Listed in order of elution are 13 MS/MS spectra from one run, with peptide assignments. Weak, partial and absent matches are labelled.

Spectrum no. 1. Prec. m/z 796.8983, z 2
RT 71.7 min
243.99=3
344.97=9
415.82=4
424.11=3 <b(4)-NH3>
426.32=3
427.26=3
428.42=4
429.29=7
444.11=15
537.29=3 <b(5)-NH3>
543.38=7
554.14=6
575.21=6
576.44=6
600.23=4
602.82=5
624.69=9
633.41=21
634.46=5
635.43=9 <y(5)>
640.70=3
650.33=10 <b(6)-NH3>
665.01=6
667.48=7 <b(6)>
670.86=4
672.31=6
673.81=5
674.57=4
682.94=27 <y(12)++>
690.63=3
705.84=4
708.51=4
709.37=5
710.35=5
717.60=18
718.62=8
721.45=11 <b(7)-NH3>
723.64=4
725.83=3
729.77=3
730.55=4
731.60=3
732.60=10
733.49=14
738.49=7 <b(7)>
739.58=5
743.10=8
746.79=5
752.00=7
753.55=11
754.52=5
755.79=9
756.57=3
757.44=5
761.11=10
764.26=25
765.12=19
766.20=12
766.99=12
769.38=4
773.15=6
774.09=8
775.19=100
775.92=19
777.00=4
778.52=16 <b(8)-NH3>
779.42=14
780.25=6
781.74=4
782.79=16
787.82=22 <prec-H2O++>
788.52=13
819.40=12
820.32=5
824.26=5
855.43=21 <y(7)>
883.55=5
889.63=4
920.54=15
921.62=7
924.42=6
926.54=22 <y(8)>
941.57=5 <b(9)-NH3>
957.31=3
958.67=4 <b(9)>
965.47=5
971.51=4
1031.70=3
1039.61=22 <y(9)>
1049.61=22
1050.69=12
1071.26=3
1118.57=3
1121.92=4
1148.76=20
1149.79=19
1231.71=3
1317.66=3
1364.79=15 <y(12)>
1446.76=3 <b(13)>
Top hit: NNPDILAGYTEK(carb)SK
Match confidence: 0.50
Other contenders: NNPDILAGYTEKSK(carb) - 0.20
The peaks do not settle the modification site.

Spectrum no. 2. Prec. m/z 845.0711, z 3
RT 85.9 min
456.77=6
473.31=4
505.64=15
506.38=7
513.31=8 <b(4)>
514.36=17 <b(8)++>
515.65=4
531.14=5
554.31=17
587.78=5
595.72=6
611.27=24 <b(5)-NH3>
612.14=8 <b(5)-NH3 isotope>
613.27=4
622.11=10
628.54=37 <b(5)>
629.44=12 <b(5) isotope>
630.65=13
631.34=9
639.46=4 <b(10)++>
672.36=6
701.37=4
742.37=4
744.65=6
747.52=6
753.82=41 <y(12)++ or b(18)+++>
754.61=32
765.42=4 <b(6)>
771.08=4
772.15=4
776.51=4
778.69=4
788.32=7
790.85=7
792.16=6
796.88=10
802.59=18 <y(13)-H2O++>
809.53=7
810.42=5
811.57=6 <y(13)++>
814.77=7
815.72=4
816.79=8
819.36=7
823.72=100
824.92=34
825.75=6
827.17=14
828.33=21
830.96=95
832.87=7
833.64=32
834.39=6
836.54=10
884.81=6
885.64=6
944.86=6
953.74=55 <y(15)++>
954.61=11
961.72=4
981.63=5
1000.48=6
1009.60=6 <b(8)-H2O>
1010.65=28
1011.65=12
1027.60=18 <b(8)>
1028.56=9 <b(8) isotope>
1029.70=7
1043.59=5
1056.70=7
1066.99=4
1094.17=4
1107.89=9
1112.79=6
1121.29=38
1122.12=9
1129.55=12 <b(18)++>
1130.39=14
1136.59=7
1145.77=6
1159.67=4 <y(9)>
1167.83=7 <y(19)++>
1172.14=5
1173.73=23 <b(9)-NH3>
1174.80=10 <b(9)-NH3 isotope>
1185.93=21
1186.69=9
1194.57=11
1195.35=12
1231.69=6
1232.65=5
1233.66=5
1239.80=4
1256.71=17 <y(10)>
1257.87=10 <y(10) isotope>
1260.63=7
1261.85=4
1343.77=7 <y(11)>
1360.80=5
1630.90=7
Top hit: (carb)-RAIEDHFDYSPELERNLEEK
Match confidence: 0.75

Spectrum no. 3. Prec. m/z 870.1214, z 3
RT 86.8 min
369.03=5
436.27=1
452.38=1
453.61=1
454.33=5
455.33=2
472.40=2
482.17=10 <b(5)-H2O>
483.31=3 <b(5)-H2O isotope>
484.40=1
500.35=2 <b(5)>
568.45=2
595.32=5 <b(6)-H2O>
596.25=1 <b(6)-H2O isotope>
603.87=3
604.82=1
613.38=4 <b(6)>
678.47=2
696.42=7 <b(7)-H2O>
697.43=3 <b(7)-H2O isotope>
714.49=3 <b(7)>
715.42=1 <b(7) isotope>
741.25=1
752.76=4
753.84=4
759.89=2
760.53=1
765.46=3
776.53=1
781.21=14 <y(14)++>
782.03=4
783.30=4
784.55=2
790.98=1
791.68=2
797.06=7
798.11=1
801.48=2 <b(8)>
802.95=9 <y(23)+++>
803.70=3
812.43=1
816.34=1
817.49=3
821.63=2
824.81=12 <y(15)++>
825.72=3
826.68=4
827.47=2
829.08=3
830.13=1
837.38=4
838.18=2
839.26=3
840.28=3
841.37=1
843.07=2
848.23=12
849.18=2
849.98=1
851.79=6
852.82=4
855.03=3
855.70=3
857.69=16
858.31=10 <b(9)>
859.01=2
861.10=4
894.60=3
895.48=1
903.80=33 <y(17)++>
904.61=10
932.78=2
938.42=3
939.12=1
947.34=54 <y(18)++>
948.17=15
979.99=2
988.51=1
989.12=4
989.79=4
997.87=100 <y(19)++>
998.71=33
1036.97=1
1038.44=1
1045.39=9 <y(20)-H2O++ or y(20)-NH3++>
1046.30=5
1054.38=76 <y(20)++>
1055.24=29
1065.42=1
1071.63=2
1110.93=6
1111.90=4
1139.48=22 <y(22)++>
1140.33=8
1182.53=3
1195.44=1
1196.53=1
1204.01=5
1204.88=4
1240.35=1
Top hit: EAEGLLTSGTSGPSINRELLEHAPK with an M+2 precursor
Match confidence: 0.65
Other contenders: EAEGLLTSGTSGPSIN(deam)RELLEHAPK with an M+1 precursor - 0.35
The extra dalton could be deamidation or an isotope peak.

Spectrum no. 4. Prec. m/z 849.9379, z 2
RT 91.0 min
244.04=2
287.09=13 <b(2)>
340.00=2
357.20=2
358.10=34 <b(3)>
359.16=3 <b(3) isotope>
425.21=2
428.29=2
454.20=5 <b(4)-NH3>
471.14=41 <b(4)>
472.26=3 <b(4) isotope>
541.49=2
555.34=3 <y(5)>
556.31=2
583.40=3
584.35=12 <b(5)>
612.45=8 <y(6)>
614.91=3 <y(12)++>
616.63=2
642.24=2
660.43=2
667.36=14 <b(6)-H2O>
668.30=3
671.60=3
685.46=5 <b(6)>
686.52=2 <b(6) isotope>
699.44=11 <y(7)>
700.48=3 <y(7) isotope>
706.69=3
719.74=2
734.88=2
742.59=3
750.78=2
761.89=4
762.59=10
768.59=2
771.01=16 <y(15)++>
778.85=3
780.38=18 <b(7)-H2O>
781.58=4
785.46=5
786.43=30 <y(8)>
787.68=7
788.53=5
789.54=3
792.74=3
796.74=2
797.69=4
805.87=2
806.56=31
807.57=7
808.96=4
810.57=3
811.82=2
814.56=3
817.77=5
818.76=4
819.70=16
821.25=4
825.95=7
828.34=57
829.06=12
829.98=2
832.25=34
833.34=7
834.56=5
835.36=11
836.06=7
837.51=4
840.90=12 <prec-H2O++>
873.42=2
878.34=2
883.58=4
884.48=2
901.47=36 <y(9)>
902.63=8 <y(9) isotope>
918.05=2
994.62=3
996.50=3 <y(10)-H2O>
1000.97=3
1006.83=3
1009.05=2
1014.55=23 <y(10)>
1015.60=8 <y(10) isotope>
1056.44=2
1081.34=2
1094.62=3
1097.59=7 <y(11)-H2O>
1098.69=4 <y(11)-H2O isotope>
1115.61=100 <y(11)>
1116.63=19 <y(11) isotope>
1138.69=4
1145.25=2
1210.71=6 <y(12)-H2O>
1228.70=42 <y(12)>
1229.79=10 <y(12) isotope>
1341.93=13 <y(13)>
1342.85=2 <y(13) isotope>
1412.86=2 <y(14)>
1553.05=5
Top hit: (carb)-DQALITLDSSGTGLHK
Match confidence: 0.90

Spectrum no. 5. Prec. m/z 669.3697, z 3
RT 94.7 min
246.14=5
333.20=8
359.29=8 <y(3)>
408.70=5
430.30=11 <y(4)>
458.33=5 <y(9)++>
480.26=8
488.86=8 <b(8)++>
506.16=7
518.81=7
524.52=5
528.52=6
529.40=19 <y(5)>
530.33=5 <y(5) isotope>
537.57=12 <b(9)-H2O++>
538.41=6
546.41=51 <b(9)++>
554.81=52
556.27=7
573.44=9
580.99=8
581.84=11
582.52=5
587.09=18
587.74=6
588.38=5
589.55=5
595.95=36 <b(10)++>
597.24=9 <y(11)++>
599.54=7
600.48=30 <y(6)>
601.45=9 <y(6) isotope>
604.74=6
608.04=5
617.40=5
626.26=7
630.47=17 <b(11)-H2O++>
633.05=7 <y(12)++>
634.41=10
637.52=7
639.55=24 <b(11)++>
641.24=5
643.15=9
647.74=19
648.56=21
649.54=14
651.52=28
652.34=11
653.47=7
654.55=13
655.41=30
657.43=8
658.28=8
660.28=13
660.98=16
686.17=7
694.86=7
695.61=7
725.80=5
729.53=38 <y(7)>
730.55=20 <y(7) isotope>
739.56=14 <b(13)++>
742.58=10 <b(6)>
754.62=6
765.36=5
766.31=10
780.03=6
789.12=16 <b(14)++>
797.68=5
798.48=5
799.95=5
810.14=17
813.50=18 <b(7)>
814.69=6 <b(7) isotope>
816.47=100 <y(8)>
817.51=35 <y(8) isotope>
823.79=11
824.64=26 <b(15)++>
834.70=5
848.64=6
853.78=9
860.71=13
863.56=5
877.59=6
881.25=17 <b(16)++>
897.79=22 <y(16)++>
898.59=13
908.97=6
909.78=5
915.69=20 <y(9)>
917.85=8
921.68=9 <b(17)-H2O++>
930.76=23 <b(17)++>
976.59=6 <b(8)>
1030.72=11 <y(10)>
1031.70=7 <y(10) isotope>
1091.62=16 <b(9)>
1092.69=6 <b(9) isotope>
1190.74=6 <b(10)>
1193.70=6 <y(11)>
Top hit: LVDRSK(carb)AYDVSEAVALVK
Match confidence: 0.55
Other contenders: (carb)-LVDRSKAYDVSEAVALVK - 0.35
The peaks do not settle the modification site.

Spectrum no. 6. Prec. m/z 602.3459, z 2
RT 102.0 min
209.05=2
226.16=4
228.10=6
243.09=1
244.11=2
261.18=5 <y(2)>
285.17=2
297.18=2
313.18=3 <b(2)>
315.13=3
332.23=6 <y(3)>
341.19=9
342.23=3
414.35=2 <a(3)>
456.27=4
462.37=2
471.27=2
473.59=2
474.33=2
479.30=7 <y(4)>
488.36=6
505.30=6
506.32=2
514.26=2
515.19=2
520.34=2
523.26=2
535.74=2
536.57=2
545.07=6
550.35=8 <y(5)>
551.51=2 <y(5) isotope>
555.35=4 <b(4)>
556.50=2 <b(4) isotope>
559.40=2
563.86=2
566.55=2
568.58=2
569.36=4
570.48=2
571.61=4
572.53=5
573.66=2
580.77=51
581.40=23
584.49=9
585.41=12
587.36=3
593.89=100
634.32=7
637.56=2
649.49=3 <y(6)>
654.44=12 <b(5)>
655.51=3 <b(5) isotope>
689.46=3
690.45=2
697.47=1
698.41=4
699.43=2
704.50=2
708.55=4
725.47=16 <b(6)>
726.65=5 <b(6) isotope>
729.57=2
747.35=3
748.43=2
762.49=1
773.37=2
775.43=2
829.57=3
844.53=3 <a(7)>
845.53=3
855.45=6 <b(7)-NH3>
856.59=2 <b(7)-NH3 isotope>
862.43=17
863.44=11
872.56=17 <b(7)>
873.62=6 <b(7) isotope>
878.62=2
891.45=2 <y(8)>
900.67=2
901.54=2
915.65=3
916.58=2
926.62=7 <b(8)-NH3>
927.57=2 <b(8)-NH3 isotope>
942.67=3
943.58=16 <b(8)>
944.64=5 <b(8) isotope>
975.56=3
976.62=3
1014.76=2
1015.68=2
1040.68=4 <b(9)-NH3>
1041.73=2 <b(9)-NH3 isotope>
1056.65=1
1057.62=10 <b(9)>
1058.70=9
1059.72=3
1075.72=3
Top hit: (carb)-LREIVAFANK
Match confidence: 0.85

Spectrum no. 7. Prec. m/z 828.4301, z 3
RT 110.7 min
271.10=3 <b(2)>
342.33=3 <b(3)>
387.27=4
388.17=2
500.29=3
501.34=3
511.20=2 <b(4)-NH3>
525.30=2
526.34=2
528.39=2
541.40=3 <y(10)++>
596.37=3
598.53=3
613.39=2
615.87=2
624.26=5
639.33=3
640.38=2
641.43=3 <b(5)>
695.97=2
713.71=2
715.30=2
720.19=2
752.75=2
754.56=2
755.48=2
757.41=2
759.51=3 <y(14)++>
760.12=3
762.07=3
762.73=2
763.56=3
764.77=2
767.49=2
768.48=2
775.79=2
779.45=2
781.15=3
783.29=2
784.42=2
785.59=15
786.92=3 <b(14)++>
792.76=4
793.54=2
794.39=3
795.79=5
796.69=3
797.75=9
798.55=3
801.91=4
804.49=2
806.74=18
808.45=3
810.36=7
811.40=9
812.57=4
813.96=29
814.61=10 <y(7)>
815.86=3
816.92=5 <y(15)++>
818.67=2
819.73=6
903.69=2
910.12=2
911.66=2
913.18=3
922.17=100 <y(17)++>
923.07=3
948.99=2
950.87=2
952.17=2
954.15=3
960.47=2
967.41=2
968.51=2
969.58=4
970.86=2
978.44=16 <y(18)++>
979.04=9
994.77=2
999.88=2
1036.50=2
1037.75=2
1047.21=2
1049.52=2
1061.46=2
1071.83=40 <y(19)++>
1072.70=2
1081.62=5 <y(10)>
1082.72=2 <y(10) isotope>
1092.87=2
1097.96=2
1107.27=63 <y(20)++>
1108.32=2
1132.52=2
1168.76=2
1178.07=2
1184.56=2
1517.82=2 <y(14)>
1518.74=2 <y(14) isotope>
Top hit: (carb)-VKAWIPIDGTYDLGPGPRMPEK
Match confidence: 0.70
Other contenders: VK(carb)AWIPIDGTYDLGPGPRMPEK - 0.15
The peaks do not settle the modification site.

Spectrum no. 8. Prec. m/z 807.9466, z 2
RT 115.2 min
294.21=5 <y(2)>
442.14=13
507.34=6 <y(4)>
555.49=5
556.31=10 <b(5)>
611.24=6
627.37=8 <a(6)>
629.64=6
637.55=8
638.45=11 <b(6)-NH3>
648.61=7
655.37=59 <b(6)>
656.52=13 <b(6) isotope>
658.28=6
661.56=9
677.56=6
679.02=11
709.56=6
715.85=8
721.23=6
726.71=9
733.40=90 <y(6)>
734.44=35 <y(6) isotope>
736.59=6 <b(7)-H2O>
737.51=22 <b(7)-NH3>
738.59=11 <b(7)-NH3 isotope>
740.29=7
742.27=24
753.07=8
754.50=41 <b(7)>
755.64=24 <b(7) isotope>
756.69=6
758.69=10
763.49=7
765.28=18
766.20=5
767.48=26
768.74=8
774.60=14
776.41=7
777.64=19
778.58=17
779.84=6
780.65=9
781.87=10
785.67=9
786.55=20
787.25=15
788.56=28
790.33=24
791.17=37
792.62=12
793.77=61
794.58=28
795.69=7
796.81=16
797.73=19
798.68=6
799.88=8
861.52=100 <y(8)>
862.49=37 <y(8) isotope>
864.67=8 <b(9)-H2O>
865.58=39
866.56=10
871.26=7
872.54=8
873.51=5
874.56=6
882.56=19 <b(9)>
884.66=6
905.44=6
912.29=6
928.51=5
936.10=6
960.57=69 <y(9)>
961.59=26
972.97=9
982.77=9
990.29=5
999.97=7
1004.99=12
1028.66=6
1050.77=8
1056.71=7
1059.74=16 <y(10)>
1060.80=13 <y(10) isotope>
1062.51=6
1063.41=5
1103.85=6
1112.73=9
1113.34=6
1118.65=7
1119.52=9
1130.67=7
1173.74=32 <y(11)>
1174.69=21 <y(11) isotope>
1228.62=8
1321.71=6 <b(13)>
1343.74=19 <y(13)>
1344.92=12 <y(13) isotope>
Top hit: (cam)-TLGINVVGAPENVFK
Match confidence: 0.65

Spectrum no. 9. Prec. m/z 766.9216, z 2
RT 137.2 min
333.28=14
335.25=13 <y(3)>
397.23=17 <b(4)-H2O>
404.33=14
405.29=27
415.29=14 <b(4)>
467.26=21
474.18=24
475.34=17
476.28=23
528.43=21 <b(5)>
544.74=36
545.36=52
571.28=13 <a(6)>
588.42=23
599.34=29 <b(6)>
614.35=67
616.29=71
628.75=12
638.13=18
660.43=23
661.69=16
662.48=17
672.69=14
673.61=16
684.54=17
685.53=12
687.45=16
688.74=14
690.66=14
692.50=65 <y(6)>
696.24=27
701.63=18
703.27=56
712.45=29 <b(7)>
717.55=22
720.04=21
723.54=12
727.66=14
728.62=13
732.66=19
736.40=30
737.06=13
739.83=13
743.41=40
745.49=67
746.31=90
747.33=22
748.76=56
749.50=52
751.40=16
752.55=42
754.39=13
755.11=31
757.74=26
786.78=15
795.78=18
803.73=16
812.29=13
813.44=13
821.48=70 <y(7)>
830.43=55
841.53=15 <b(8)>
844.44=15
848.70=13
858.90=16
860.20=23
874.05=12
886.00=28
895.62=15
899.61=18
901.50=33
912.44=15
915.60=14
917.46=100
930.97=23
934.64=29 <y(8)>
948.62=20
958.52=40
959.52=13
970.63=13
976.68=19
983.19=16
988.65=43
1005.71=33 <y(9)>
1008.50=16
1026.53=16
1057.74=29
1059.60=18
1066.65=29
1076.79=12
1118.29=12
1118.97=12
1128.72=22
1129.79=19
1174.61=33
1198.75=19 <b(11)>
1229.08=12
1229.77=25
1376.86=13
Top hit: (carb)-NGTVIALEPFISTK
Match confidence: 0.80

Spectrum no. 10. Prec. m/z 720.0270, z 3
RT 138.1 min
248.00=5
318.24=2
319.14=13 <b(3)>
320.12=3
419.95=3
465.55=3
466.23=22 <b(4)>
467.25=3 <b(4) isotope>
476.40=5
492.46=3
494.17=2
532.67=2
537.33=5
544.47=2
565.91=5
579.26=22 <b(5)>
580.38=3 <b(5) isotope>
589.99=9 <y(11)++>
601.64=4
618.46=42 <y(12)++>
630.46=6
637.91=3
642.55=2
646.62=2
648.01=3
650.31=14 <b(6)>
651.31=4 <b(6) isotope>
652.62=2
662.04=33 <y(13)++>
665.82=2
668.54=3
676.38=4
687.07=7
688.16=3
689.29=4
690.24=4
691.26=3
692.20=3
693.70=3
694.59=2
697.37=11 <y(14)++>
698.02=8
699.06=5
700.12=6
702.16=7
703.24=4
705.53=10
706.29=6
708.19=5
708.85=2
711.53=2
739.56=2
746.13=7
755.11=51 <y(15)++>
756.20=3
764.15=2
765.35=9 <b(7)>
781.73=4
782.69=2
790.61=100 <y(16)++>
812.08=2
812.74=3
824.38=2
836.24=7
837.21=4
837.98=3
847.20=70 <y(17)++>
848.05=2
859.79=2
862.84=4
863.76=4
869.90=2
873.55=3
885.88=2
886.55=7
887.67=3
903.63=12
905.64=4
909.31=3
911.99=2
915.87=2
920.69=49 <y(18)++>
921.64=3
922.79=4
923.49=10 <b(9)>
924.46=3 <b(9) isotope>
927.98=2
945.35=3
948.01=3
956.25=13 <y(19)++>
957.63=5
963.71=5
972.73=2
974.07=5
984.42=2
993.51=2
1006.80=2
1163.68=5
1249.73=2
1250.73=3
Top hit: (carb)-GFAFLADASGNLLAHPSNQGK
Match confidence: 0.90

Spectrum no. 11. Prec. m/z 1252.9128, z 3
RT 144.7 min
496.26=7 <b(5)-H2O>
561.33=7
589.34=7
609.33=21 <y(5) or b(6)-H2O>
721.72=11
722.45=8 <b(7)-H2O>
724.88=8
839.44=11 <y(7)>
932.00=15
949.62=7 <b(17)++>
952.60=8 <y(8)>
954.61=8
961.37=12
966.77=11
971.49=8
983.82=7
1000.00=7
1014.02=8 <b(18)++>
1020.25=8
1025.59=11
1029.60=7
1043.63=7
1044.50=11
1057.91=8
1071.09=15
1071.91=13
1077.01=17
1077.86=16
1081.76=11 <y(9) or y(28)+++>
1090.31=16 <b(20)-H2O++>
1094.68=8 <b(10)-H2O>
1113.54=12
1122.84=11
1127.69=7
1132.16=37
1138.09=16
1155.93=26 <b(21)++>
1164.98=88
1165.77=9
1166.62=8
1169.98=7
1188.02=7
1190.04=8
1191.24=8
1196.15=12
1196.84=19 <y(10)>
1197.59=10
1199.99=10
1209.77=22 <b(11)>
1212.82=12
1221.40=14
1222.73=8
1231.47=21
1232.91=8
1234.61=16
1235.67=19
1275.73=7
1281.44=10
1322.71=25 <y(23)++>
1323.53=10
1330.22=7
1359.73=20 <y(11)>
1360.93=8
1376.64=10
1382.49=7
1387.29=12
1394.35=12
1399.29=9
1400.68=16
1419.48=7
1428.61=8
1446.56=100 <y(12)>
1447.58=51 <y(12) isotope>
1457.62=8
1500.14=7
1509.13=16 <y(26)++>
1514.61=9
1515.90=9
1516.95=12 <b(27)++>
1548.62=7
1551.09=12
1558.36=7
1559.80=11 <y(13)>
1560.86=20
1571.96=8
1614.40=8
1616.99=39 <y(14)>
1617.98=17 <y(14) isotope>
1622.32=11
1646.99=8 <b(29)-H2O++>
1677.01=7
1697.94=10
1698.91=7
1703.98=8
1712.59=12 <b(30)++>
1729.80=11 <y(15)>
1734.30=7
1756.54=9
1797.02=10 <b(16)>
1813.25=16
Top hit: EPTADLLDEKPQQSDETELGISYDEIDDYLEGK with an M+1 precursor
Match confidence: 0.65
Other contenders: EPTADLLDEKPQQ(deam)SDETELGISYDEIDDYLEGK - 0.10; EPTADLLDEKPQ(deam)QSDETELGISYDEIDDYLEGK - 0.10

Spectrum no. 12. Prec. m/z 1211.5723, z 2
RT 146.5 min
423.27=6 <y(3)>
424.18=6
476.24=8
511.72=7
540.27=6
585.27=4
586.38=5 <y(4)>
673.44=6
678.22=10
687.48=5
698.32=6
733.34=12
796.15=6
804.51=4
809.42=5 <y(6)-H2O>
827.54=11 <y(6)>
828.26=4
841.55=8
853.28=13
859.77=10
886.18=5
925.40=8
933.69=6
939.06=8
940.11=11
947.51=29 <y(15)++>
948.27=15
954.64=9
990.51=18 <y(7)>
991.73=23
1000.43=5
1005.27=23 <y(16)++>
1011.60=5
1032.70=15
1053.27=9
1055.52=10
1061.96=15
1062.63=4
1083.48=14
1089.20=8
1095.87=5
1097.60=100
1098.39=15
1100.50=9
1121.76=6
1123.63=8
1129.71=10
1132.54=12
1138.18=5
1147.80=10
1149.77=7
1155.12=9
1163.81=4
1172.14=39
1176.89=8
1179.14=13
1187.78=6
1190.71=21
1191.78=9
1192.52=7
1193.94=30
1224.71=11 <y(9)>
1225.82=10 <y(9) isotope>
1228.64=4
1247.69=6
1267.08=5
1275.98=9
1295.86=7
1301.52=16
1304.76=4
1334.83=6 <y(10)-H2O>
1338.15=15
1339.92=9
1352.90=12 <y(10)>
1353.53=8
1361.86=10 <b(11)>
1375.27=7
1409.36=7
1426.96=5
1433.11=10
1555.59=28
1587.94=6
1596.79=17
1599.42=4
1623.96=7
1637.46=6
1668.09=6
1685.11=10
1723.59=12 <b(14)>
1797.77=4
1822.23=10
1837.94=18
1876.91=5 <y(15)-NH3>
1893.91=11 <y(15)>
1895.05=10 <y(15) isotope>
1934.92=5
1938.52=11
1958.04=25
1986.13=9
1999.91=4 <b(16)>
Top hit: (carb)-WALDPNNESQYAYQLYYIK
Match confidence: 0.35

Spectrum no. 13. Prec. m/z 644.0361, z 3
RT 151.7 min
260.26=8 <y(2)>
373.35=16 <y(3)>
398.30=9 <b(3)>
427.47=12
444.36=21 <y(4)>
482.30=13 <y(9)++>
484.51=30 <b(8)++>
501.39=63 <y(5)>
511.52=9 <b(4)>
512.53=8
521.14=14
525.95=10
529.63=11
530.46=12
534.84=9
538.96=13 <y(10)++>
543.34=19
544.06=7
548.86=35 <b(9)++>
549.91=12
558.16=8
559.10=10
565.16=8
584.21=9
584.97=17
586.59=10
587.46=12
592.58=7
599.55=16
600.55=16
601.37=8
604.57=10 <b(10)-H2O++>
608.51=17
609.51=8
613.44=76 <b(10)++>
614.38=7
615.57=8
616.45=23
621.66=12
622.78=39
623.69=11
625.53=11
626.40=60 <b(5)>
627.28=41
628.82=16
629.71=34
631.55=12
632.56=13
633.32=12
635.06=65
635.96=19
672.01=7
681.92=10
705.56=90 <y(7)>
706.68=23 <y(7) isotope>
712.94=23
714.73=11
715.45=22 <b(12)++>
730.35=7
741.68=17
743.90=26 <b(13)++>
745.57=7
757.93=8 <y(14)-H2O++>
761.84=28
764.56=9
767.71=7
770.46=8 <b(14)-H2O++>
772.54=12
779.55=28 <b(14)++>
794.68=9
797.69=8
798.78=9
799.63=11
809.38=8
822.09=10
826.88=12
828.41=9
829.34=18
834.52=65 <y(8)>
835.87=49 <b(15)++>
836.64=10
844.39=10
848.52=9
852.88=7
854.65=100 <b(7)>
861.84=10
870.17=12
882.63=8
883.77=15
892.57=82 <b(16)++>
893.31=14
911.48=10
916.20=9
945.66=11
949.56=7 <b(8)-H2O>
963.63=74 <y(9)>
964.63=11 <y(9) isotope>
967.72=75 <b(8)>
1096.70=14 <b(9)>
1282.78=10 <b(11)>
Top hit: (cam)-KIVLDDLIEEGFGALIK
Match confidence: 0.60

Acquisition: Sample organism: Bacillus subtilis subsp. subtilis str. 168. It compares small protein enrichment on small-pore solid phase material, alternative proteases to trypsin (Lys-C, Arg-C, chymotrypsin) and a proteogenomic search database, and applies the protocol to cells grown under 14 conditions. Conditions of this sample: strain: 168 trp+; material: cells; extract: Lys-C digest; method: LTQ Orbitrap Elite, CID. For digestion, trypsin was used. The experiment used CID for fragmentation. The fragment scans are low resolution (about ±0.5 m/z).